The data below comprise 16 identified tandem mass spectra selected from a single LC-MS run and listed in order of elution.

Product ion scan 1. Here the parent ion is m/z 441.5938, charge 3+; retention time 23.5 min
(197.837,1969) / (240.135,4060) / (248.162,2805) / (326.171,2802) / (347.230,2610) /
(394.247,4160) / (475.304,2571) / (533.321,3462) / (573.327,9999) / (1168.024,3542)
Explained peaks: 248.162 = y2, 347.230 = y3, 573.327 = y5, 533.321 = y10^2+, 240.135 = b2-H2O, 326.171 = internal-VPE, 394.247 = internal-PPAK
Likeliest peptide: KEPPAKVPEVTK [very likely]

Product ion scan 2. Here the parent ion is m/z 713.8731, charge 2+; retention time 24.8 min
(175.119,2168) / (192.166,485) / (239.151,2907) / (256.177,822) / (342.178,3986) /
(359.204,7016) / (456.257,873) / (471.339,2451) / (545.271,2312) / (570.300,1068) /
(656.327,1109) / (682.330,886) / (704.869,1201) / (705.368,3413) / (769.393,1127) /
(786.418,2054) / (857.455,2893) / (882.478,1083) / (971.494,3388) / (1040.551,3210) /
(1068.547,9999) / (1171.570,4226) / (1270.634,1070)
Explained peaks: 175.119 = y1, 359.204 = y3, 545.271 = y5, 786.418 = y8, 857.455 = y9, 971.494 = y10, 1171.570 = y12, 256.177 = b2, 456.257 = b4, 570.300 = b5, 769.393 = b8, 882.478 = b9, 1068.547 = b11, 342.178 = y3-NH3, 239.151 = b2-NH3, 1040.551 = a11, 704.869 = parent-H2O^2+, 705.368 = parent-NH3^2+
Likeliest peptide: VRAENAAGIGEPSR [near certain]

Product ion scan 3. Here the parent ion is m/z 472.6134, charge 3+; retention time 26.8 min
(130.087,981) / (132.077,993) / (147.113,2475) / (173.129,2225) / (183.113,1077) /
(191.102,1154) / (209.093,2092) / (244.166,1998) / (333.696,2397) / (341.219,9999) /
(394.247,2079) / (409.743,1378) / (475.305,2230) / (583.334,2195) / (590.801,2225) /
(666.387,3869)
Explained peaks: 147.113 = y1, 244.166 = y2, 341.219 = y3, 666.387 = y6, 333.696 = y6^2+, 130.087 = y1-NH3
Likeliest peptide: EAVPKKPEVPPPK [very likely]

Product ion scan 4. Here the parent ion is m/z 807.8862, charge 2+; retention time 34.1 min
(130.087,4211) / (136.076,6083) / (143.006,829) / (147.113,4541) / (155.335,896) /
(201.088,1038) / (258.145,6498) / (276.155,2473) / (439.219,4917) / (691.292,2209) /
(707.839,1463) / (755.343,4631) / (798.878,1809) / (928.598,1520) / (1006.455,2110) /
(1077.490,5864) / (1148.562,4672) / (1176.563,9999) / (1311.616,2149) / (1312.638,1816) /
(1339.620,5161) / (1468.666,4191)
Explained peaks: 147.113 = y1, 276.155 = y2, 439.219 = y3, 707.839 = y11^2+, 201.088 = b2, 1006.455 = b8, 1077.490 = b9, 1176.563 = b10, 1339.620 = b11, 1468.666 = b12, 130.087 = y1-NH3, 258.145 = y2-H2O, 1148.562 = a10, 1311.616 = a11, 798.878 = parent-H2O^2+, 136.076 = imm. Y
Likeliest peptide: EAVYEREEAVYEK [near certain]

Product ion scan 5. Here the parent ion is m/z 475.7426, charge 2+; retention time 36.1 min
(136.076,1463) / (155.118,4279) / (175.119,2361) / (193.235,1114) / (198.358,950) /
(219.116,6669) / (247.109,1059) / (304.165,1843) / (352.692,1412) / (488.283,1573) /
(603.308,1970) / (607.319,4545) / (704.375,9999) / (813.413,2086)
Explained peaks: 175.119 = y1, 607.319 = y5, 304.165 = y5^2+, 704.375 = y6, 352.692 = y6^2+, 247.109 = b2, 219.116 = a2
Likeliest peptide: M(ox)VPPSFTR [very likely]

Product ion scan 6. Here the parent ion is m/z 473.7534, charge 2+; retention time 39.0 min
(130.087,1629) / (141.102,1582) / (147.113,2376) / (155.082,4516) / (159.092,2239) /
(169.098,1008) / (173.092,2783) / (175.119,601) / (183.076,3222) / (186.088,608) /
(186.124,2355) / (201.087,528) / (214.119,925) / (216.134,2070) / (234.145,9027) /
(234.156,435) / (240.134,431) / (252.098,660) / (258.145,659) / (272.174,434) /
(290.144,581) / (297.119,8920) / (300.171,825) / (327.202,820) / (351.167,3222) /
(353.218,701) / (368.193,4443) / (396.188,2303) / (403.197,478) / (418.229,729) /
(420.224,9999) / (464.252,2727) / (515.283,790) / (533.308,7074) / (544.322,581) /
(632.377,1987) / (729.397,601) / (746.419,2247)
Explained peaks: 147.113 = y1, 234.145 = y2, 420.224 = y3, 533.308 = y4, 632.377 = y5, 746.419 = y6, 201.087 = b2, 130.087 = y1-NH3, 216.134 = y2-H2O, 403.197 = y3-NH3, 729.397 = y6-NH3, 183.076 = b2-H2O, 297.119 = b3-H2O, 396.188 = b4-H2O, 173.092 = a2, 186.088 = internal-AN, 186.124 = internal-NV-CO, 214.119 = internal-NV, 272.174 = internal-IW-CO, 300.171 = internal-IW, 327.202 = internal-NVI, 159.092 = imm. W
Likeliest peptide: EANVIWSK [near certain]

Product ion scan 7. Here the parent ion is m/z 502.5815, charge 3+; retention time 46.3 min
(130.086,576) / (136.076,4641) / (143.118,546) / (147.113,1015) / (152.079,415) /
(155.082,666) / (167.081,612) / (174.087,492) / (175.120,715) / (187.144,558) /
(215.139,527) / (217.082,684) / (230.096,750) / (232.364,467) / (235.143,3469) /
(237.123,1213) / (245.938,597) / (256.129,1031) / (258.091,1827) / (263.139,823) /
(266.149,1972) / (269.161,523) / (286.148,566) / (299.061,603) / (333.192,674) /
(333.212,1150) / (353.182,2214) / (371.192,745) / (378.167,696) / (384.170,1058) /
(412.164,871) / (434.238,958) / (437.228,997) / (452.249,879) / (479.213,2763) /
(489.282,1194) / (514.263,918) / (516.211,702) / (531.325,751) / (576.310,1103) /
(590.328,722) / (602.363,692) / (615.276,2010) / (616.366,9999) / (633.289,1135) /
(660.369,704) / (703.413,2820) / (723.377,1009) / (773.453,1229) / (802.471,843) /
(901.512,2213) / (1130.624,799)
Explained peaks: 147.113 = y1, 333.212 = y3, 616.366 = y6, 437.228 = y8^2+, 514.263 = y10^2+, 263.139 = b2, 378.167 = b3, 479.213 = b4, 633.289 = b6, 130.086 = y1-NH3, 615.276 = b6-H2O, 235.143 = a2, 155.082 = internal-PG, 217.082 = internal-DT, 230.096 = internal-PC(cam)-CO, 256.129 = internal-TPG, 258.091 = internal-PC(cam), 353.182 = internal-TPGP, 371.192 = internal-PSVS, 412.164 = internal-PGPC(cam), 136.076 = imm. Y
Likeliest peptide: VYDTPGPC(cam)PSVSVK [near certain]
Probably co-isolated: LTYTQQLEDLKR (3+, m/z 503.28): 175.120 = y1, 215.139 = b2, 531.325 = y4, 660.369 = y5, 773.453 = y6, 901.512 = y7, 1130.624 = y9

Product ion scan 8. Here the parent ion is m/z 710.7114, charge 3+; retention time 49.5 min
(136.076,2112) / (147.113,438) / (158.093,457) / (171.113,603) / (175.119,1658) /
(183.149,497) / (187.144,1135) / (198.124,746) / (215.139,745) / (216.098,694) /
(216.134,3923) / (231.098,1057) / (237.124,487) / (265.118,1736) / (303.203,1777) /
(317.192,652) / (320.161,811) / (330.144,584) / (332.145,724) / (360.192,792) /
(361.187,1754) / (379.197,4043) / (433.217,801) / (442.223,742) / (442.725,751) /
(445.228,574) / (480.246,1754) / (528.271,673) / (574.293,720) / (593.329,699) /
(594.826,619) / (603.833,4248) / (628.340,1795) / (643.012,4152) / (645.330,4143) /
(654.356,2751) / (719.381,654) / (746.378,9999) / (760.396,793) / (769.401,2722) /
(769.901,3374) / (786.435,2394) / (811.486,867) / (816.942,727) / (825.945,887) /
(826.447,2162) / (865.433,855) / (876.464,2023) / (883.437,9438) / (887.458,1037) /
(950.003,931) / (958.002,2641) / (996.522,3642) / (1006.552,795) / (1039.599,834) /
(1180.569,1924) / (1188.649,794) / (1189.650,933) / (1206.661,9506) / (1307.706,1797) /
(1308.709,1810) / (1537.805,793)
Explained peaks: 175.119 = y1, 317.192 = y3, 574.293 = y5, 645.330 = y6, 746.378 = y7, 883.437 = y8, 442.223 = y8^2+, 996.522 = y9, 1206.661 = y11, 603.833 = y11^2+, 1307.706 = y12, 654.356 = y12^2+, 1537.805 = y14, 769.401 = y14^2+, 825.945 = y15^2+, 876.464 = y16^2+, 958.002 = y17^2+, 216.134 = b2, 379.197 = b3, 480.246 = b4, 593.329 = b5, 158.093 = y1-NH3, 865.433 = y8-H2O, 433.217 = y8-H2O^2+, 1188.649 = y11-H2O, 594.826 = y11-H2O^2+, 760.396 = y14-H2O^2+, 816.942 = y15-H2O^2+, 198.124 = b2-H2O, 361.187 = b3-H2O, 187.144 = internal-TL-CO, 215.139 = internal-TL, 231.098 = internal-TE, 237.124 = internal-YT-CO, 265.118 = internal-YT, 332.145 = internal-TET, 445.228 = internal-TLTE, 136.076 = imm. Y, 442.725 = y8^2+ 13C, 769.901 = y14^2+ 13C, 1189.650 = y11-H2O 13C, 1308.709 = y12 13C
Likeliest peptide: SKYTLTETPLLHTAQEAAR [near certain]

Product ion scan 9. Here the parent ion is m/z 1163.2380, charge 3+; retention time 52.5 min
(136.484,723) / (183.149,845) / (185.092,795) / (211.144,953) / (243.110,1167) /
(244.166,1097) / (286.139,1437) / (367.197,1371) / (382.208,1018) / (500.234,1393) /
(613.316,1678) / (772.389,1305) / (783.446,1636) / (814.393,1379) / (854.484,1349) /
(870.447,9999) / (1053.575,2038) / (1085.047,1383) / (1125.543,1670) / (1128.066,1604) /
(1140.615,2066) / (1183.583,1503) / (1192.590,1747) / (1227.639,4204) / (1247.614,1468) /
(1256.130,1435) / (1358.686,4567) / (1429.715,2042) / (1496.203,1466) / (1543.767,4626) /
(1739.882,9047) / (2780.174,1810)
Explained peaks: 244.166 = y2, 783.446 = y7, 854.484 = y8, 1053.575 = y10, 1140.615 = y11, 1227.639 = y12, 1358.686 = y13, 1429.715 = y14, 1543.767 = y15, 772.389 = y15^2+, 1739.882 = y17, 870.447 = y17^2+, 1128.066 = y22^2+, 1256.130 = y24^2+, 1125.543 = y32^3+, 211.144 = b2, 613.316 = b6, 814.393 = b8, 1183.583 = y23-NH3^2+, 1247.614 = y24-NH3^2+, 183.149 = a2, 185.092 = internal-PS, 243.110 = internal-NQ, 286.139 = internal-PST, 382.208 = internal-PVNA, 500.234 = internal-PSTVD
Likeliest peptide: IPSTVDSNYQQSSVNQPVNAMSSQAANARPTPK [very likely]

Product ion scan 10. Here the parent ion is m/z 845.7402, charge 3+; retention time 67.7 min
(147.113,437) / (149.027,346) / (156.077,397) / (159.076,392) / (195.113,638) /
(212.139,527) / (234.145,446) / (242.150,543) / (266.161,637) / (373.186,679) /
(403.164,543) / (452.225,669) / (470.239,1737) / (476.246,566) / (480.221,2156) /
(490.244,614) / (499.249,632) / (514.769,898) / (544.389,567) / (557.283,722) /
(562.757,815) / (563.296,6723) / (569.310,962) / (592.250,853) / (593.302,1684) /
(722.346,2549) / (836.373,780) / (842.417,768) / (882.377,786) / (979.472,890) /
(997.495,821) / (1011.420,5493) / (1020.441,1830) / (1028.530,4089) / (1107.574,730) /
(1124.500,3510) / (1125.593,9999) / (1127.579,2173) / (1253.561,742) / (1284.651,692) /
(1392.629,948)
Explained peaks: 147.113 = y1, 557.283 = y4, 1028.530 = y8, 514.769 = y8^2+, 1125.593 = y9, 563.296 = y9^2+, 480.221 = b5, 593.302 = b6, 722.346 = b7, 882.377 = b8, 1011.420 = b9, 1124.500 = b10, 562.757 = b10^2+, 266.161 = y2-H2O, 1107.574 = y9-H2O, 1392.629 = b13-H2O, 452.225 = a5, 159.076 = internal-GT, 195.113 = internal-PP, 242.150 = internal-LQ, 373.186 = internal-PFQ, 403.164 = internal-LEC(cam), 470.239 = internal-PPFQ, 569.310 = internal-PPFQV
Likeliest peptide: GADVHLEC(cam)ELQGTPPFQVSWHK [very likely]

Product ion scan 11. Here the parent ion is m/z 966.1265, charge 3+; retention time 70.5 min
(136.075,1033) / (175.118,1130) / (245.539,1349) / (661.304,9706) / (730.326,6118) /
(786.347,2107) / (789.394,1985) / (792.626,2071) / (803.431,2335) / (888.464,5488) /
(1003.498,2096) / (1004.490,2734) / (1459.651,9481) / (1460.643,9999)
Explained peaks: 175.118 = y1, 661.304 = y5, 789.394 = y6, 888.464 = y7, 1003.498 = y8, 1459.651 = y12, 730.326 = y12^2+, 803.431 = b7, 136.075 = imm. Y, 1460.643 = y12 13C
Likeliest peptide: KLEFDGLYITEQPEDDDVKGQWDR [very likely]

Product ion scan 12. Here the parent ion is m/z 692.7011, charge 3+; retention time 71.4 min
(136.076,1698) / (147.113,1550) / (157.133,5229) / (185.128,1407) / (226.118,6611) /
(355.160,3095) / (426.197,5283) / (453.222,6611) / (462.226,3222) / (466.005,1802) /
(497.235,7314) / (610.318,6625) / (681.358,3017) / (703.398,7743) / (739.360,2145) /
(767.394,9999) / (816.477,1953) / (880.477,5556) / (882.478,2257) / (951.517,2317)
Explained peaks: 147.113 = y1, 767.394 = y7, 880.477 = y8, 951.517 = y9, 185.128 = b2, 610.318 = b6, 681.358 = b7, 703.398 = y7-CH4SO, 816.477 = y8-CH4SO, 157.133 = a2, 226.118 = internal-PQ, 355.160 = internal-PQE, 426.197 = internal-PQEA, 497.235 = internal-PQEAA
Likeliest peptide: ALPQEAAIETTAISSSM(ox)VIK [very likely]

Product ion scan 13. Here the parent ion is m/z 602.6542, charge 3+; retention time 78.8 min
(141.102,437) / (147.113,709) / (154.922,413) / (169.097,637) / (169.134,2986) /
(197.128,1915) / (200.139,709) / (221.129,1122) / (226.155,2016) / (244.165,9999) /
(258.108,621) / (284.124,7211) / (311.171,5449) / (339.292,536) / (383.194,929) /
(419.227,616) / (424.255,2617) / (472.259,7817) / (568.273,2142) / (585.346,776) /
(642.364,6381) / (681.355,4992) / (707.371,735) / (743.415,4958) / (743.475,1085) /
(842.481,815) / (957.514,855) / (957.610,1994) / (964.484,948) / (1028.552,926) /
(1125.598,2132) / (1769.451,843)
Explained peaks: 147.113 = y1, 244.165 = y2, 472.259 = y4, 585.346 = y5, 642.364 = y6, 743.415 = y7, 842.481 = y8, 957.514 = y9, 1028.552 = y10, 1125.598 = y11, 258.108 = b3, 568.273 = b6, 681.355 = b7, 964.484 = b10, 226.155 = y2-H2O, 141.102 = internal-PA-CO, 169.097 = internal-PA, 169.134 = internal-PV-CO, 197.128 = internal-PV, 284.124 = internal-GEP, 311.171 = internal-PVN, 383.194 = internal-GEPV, 424.255 = internal-PVNI
Likeliest peptide: AGEPVNIPADVTGLPMPK [near certain]

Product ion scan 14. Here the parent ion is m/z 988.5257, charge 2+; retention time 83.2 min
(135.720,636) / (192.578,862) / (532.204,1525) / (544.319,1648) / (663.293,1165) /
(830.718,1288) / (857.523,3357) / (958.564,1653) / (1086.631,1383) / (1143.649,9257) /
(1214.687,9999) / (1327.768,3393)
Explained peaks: 544.319 = y5, 857.523 = y8, 958.564 = y9, 1086.631 = y10, 1143.649 = y11, 1214.687 = y12, 1327.768 = y13
Likeliest peptide: VDDFTALAGQTVTLQAAVR [very likely]

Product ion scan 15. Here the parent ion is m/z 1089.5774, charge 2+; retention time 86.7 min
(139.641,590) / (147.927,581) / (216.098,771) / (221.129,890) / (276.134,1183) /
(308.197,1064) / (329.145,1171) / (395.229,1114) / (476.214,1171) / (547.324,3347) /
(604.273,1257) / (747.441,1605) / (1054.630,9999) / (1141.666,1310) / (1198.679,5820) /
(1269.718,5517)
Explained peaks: 547.324 = y4, 747.441 = y6, 1054.630 = y9, 1141.666 = y10, 1198.679 = y11, 1269.718 = y12, 329.145 = b4-H2O, 476.214 = b5-H2O, 604.273 = b6-H2O, 216.098 = internal-QS, 276.134 = internal-FQ, 308.197 = internal-PPI, 395.229 = internal-SPPI
Likeliest peptide: SSATFQSTVAGSPPISITWLK [very likely]

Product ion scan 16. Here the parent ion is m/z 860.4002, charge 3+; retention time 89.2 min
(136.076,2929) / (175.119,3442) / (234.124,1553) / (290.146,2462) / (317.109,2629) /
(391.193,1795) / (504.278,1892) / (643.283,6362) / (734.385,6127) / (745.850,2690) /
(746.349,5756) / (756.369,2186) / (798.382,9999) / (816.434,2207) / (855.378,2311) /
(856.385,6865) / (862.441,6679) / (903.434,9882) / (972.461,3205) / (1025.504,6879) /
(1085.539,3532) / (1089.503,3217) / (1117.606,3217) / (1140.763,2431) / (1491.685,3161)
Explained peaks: 175.119 = y1, 290.146 = y2, 391.193 = y3, 504.278 = y4, 798.382 = y6, 1089.503 = y8, 643.283 = b6, 756.369 = b7, 903.434 = b8, 745.850 = b14^2+, 734.385 = y6-CH4SO, 862.441 = y7-CH4SO, 1025.504 = y8-CH4SO, 972.461 = b9-H2O, 1085.539 = b10-H2O, 317.109 = internal-SDN, 136.076 = imm. Y
Likeliest peptide: (pyro)-QEAPPHIFSISDNAYQFM(ox)LTDR [very likely]

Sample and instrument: Sample: Mus musculus. The study examines homozygous knock-in mice carrying the myofibrillar myopathy-associated filamin C p.W2711X truncation to uncover mechanisms of sarcomeric lesion formation. Type I and type II fibers were laser-microdissected from soleus muscle of homozygous and wild-type mice and compared by label-free spectral-counting proteomics. Experimental condition: material: soleus muscle fiber sarcoplasm, laser-microdissected; extract: tryptic digest. Proteolysis: trypsin. Source instrument: Q Exactive.